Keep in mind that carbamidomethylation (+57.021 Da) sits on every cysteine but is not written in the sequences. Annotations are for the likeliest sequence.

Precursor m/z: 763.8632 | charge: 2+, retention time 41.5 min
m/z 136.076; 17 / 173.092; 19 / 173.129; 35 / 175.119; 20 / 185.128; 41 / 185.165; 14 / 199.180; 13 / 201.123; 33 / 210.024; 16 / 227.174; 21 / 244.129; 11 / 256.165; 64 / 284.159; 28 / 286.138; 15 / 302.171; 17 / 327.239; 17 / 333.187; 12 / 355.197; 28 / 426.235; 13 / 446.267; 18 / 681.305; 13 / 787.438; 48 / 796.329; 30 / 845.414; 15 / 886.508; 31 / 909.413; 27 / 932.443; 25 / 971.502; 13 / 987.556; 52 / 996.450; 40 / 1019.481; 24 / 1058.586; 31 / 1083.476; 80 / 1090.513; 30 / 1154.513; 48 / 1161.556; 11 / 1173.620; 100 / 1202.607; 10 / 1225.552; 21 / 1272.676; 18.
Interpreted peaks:
m/z 173.129: a(2)
m/z 175.119: y(1)
m/z 201.123: b(2)
m/z 244.129: int(TAA)
m/z 284.159: b(3)-18
m/z 302.171: b(3)
m/z 355.197: b(4)-18
m/z 426.235: b(5)-18
m/z 681.305: y(5)
m/z 796.329: y(6)
m/z 845.414: y(7)-64
m/z 909.413: y(7)
m/z 932.443: y(8)-64
m/z 996.450: y(8)
m/z 1019.481: y(9)-64
m/z 1083.476: y(9)
m/z 1090.513: y(10)-64
m/z 1154.513: y(10)
m/z 1161.556: y(11)-64
m/z 1225.552: y(11)
Likeliest peptide: SLTAASSLDDM[Oxidation]LMR
Reliability: 55%
Other contenders: SLTAASSLDDMLM[Oxidation]R 40%

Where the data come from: Tagged SARS-CoV-2 proteins expressed in human cells, affinity purified with interacting host proteins, digested and analysed by LC-MS/MS on a Q Exactive Plus; results processed with MaxQuant. Digestion protease: trypsin. Which instrument? Q Exactive Plus.